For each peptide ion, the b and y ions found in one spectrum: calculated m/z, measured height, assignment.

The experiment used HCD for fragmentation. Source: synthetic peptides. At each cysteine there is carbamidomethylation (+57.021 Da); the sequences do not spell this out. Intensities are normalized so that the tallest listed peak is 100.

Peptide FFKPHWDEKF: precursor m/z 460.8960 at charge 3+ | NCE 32
<pre>
166.0863; 100 [y1]
294.1812; 30 [y2]
295.1441; 9 [b2]
423.2238; 29 [y3]
431.1981; 13 [y6(2+)]
479.7245; 53 [y7(2+)]
479.7321; 53 [b7(2+)]
538.2507; 23 [y4]
543.7720; 28 [y8(2+)]
608.3009; 4 [b9(2+)]
617.3062; 29 [y9(2+)]
657.3508; 12 [b5]
724.3301; 33 [y5]
861.3890; 23 [y6]
958.4418; 84 [y7]
958.4570; 84 [b7]
</pre>

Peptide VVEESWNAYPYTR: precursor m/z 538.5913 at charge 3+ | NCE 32
<pre>
175.1190; 4 [y1]
199.1441; 11 [b2]
268.6450; 15 [y4(2+)]
276.1666; 1 [y2]
328.1867; 3 [b3]
350.1767; 3 [y5(2+)]
439.2299; 6 [y3]
457.2293; 3 [b4]
536.2827; 100 [y4]
544.2613; 4 [b5]
699.3461; 12 [y5]
730.3406; 2 [b6]
770.3832; 6 [y6]
844.3835; 5 [b7]
884.4261; 4 [y7]
915.4207; 8 [b8]
1070.5054; 1 [y8]
1157.5375; 1 [y9]
1286.5801; 1 [y10]
</pre>

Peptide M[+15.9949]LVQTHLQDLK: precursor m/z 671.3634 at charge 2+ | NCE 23
<pre>
147.1128; 24 [y1]
260.1969; 100 [y2]
261.1267; 41 [b2]
360.1952; 57 [b3]
375.2238; 15 [y3]
377.2163; 2 [y6(2+)]
488.2537; 9 [b4]
491.7694; 3 [y8(2+)]
503.2824; 15 [y4]
541.3036; 35 [y9(2+)]
541.7686; 14 [b9(2+)]
589.3014; 6 [b5]
597.8457; 6 [y10(2+)]
598.3106; 5 [b10(2+)]
616.3665; 16 [y5]
726.3604; 10 [b6]
753.4254; 21 [y6]
839.4444; 12 [b7]
854.4730; 34 [y7]
967.5030; 12 [b8]
982.5316; 60 [y8]
1081.6000; 42 [y9]
1082.5299; 83 [b9]
1194.6841; 3 [y10]
1195.6140; 20 [b10]
</pre>

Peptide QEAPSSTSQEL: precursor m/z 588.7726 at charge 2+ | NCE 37
<pre>
132.1019; 100 [y1]
258.1085; 84 [b2]
329.1456; 66 [b3]
426.1983; 25 [b4]
513.2303; 17 [b5]
600.2624; 12 [b6]
701.3101; 10 [b7]
788.3421; 10 [b8]
848.3996; 17 [y8]
</pre>

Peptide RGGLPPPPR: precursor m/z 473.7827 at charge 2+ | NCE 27
<pre>
175.1190; 56 [y1]
241.1477; 72 [b5(2+)]
271.1513; 5 [b3]
272.1717; 7 [y2]
282.1686; 15 [y5(2+)]
289.6741; 100 [b6(2+)]
338.2005; 28 [b7(2+)]
338.7107; 7 [y6(2+)]
369.2245; 10 [y3]
384.2354; 98 [b4]
386.7269; 3 [b8(2+)]
466.2773; 16 [y4]
481.2881; 36 [b5]
563.3300; 70 [y5]
578.3409; 33 [b6]
675.3937; 9 [b7]
676.4141; 7 [y6]
733.4355; 8 [y7]
772.4464; 32 [b8]
790.4570; 68 [y8]
</pre>

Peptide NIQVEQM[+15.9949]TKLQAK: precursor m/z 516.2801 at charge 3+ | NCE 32
<pre>
147.1128; 46 [y1]
218.1499; 41 [y2]
228.1343; 75 [b2]
346.2085; 29 [y3]
356.1928; 21 [b3]
418.2390; 12 [y7(2+)]
459.2926; 32 [y4]
482.2682; 31 [y8(2+)]
546.7896; 47 [y9(2+)]
587.3875; 17 [y5]
596.3237; 100 [y10(2+)]
601.3159; 5 [b10(2+)]
660.3530; 69 [y11(2+)]
665.3452; 6 [b11(2+)]
688.4352; 32 [y6]
835.4706; 21 [y7]
963.5292; 20 [y8]
1092.5718; 39 [y9]
1201.6245; 16 [b10]
</pre>

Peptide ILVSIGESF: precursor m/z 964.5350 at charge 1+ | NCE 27
<pre>
227.1754; 100 [b2]
253.1183; 39 [y2]
326.2438; 57 [b3]
382.1609; 11 [y3]
413.2758; 94 [b4]
439.1823; 31 [y4]
526.3599; 15 [b5]
552.2664; 74 [y5]
583.3813; 20 [b6]
639.2985; 81 [y6]
712.4240; 37 [b7]
738.3668; 19 [y7]
799.4560; 22 [b8]
</pre>

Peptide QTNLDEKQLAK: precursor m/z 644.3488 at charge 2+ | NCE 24
<pre>
147.1128; 51 [y1]
218.1499; 51 [y2]
230.1135; 60 [b2]
331.2340; 25 [y3]
344.1565; 18 [b3]
457.2405; 14 [b4]
459.2926; 29 [y4]
472.7742; 7 [y8(2+)]
529.7957; 44 [y9(2+)]
535.7775; 6 [b9(2+)]
571.2960; 10 [b10(2+)]
572.2675; 20 [b5]
580.3195; 57 [y10(2+)]
587.3875; 29 [y5]
701.3101; 13 [b6]
716.4301; 51 [y6]
831.4570; 100 [y7]
944.5411; 35 [y8]
957.4636; 8 [b8]
1058.5841; 64 [y9]
1070.5476; 23 [b9]
1141.5848; 23 [b10]
1159.6317; 12 [y10]
</pre>

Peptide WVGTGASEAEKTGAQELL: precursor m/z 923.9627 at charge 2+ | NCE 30
<pre>
132.1019; 26 [y1]
245.1860; 36 [y2]
286.1550; 100 [b2]
343.1765; 45 [b3]
444.2242; 15 [b4]
501.2456; 12 [b5]
572.2827; 39 [b6]
659.3148; 34 [b7]
673.3228; 12 [b14(2+)]
737.3521; 13 [b15(2+)]
788.3574; 15 [b8]
801.8734; 29 [b16(2+)]
859.4883; 49 [y8]
988.5309; 35 [y9]
1059.5681; 44 [y10]
1188.6107; 36 [y11]
1275.6427; 48 [y12]
1345.6383; 14 [b14]
1346.6798; 17 [y13]
1403.7013; 56 [y14]
1561.7704; 93 [y16]
</pre>

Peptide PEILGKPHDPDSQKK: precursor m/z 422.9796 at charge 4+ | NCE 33
<pre>
147.1128; 21 [y1]
227.1026; 100 [b2]
245.6528; 26 [y4(2+)]
275.2078; 14 [y2]
291.5045; 8 [b8(3+)]
318.8262; 2 [y8(3+)]
329.8468; 13 [b9(3+)]
340.1867; 51 [b3]
351.6927; 63 [y6(2+)]
362.1977; 3 [b10(3+)]
368.2236; 2 [b7(2+)]
400.5400; 6 [b11(3+)]
403.2664; 5 [y3]
409.2061; 3 [y7(2+)]
450.5772; 4 [y12(3+)]
453.2708; 6 [b4]
477.7356; 20 [y8(2+)]
488.2719; 2 [y13(3+)]
490.2984; 32 [y4]
494.2665; 18 [b9(2+)]
510.2922; 2 [b5]
526.2620; 50 [y9(2+)]
531.2861; 2 [y14(3+)]
590.3094; 2 [y10(2+)]
600.3064; 4 [b11(2+)]
605.3253; 23 [y5]
618.8202; 24 [y11(2+)]
638.3872; 2 [b6]
675.3622; 20 [y12(2+)]
702.3781; 46 [y6]
817.4050; 13 [y7]
954.4639; 4 [y8]
1051.5167; 9 [y9]
</pre>

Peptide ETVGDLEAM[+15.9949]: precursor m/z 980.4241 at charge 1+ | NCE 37
<pre>
166.0532; 100 [y1]
231.0975; 26 [b2]
237.0903; 79 [y2]
366.1329; 7 [y3]
387.1874; 14 [b4]
479.2170; 6 [y4]
502.2144; 10 [b5]
</pre>